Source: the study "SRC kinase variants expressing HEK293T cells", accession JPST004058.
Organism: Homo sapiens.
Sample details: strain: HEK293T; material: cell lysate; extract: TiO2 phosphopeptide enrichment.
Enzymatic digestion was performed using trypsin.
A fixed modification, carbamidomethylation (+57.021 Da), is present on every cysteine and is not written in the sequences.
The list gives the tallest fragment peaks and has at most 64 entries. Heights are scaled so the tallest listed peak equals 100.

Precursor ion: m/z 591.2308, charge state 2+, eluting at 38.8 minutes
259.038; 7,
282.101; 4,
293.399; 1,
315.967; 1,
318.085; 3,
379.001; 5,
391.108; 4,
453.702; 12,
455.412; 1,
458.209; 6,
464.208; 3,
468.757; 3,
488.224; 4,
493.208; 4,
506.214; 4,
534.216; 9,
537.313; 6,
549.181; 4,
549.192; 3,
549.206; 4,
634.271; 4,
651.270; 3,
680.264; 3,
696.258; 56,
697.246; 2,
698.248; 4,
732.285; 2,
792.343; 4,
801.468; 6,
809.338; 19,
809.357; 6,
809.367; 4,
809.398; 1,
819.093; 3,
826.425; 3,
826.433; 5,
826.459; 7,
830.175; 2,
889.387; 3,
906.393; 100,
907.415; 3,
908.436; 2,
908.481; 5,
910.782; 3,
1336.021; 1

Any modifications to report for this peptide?
Yep: phosphorylation on Y6.

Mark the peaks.
391.108 [int(FY[+79.9663])]; 453.702 [y_6²⁺]; 549.192 [y_3]; 696.258 [y_4]; 732.285 [int(PIFY[+79.9663]M)]; 809.338 [y_5]; 906.393 [y_6]

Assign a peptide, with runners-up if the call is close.
DCPIFY[+79.9663]MR
Confidence: confident